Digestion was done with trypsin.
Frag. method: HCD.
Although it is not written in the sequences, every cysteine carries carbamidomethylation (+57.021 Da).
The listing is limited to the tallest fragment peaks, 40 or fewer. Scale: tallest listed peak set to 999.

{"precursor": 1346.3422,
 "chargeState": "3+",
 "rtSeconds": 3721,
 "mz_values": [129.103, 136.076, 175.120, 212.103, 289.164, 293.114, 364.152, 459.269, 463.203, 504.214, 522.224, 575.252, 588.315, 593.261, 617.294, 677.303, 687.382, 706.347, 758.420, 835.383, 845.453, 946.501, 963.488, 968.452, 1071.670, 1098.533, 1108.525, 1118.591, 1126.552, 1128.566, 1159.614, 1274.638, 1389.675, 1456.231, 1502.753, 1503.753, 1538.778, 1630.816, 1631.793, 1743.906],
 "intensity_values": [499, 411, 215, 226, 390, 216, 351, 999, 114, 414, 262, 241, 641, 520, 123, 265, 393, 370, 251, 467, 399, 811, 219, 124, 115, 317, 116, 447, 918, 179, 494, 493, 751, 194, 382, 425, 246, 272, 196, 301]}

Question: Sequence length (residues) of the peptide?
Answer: The peptide has 36 residues.

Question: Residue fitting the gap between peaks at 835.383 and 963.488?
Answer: Peak-to-peak difference 128.105; matches lysine (K), residue mass 128.095.

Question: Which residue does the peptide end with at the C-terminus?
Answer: R, arginine.

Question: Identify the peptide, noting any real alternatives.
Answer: ASAYEALEKYPMAYVDYKTVLQIDDNVTSAVEGINR
Certainty: very high
Not ruled out: none close

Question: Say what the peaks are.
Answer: 459.269 [y4], 1126.552 [b10], 946.501 [y9], 1389.675 [y13], 588.315 [y5], 593.261 [b6], 1159.614 [y11], 1274.638 [y12], 835.383 [b8], 1503.753 [y14 iso1], 504.214 [b5-H2O], 136.076 [Y immonium], 845.453 [y8], 687.382 [y6], 289.164 [y2], 1502.753 [y14], 706.347 [b7], 364.152 [int(AYE)], 1743.906 [y16], 1630.816 [y15], 677.303 [int(PMAYVD)], 522.224 [b5], 758.420 [y7], 575.252 [b6-H2O], 212.103 [b3-H2O], 963.488 [b9], 293.114 [int(YE)], 175.120 [y1], 1631.793 [b29-NH3²⁺], 1456.231 [y26²⁺], 1108.525 [b10-H2O], 463.203 [int(YPMA)]

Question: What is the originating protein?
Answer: Mitochondrial import receptor subunit TOM34 (TOMM34, Q15785), residues 92 to 127.

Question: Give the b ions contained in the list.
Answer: b5, b6, b7, b8, b9 and b10.